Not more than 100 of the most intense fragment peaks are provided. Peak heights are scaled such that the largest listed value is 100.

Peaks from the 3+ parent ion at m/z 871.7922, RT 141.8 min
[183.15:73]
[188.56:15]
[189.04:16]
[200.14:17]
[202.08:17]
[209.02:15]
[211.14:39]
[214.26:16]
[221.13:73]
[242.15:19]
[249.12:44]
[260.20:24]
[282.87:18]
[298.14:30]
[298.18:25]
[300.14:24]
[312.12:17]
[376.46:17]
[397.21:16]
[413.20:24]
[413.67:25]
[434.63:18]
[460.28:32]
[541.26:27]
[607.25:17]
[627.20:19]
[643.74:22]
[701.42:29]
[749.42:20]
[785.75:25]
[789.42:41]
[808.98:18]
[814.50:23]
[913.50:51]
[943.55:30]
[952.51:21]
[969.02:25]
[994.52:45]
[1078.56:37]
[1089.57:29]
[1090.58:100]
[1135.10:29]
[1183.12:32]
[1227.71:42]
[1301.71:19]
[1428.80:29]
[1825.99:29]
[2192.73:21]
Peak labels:
a2: 221.13
b2: 249.12
y2: 260.20
PAE internal: 298.14
PLS internal: 298.18
PAEV internal: 397.21
PLSD internal: 413.20
y4: 460.28
PLSDQ internal: 541.26
y6: 701.42
y7: 814.50
y8: 943.55
y21^2+: 1183.12
y12: 1428.80
Best candidate: FTPLSDQPAEVKEDLELLQAELK, 90%
Modified residues: none | Elemental formula: C117H189N27O40 | Intensity explained: 31% | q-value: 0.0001 | From protein: Tetraspanin (LOC115595364, A0A671YB09) | Location: 117-139 | Precursor neutral mass: 2612.355 Da | Order not fixed by the main ion series: F1-T2, P3-V11, K12-L15, L18-Q19, A20-E21, L22-K23

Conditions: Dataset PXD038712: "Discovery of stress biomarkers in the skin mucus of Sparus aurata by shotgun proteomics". The sample comes from Sparus aurata. The proteins had been digested by trypsin. For these measurements the instrument was Q Exactive.